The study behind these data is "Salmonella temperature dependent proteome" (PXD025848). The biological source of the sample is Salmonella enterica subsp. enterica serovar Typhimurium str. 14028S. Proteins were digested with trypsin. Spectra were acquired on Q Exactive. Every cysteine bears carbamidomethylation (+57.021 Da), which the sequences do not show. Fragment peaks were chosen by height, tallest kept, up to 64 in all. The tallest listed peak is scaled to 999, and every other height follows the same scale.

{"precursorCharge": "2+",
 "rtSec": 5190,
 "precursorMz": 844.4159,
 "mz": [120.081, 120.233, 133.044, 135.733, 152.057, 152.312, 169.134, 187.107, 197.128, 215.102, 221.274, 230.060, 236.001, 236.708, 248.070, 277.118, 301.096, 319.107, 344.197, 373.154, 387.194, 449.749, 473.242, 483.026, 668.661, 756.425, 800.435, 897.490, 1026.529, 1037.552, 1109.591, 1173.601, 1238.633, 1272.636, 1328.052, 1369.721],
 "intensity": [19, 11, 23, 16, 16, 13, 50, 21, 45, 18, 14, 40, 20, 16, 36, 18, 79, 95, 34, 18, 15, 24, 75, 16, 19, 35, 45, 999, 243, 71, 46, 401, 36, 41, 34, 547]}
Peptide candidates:
* CSAPVFEPGGGGINVAR	highly likely
Modified residues: only the fixed ones | Chemical formula: C72H114N22O23S | Monoisotopic mass: 1686.8148 Da | Error: +1.5 ppm | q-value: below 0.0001 | Stretches of unproven order: C1-S2, P4-V5, G9-R17
Ion assignments:
* 120.081 = imm F
* 133.044 = a1
* 169.134 = int PV-CO
* 197.128 = int PV
* 230.060 = b2-H2O
* 248.070 = b2
* 277.118 = int FE
* 301.096 = b3-H2O
* 319.107 = b3
* 344.197 = int PVF
* 473.242 = int PVFE
* 800.435 = y9
* 897.490 = y10
* 1026.529 = y11
* 1173.601 = y12
* 1369.721 = y14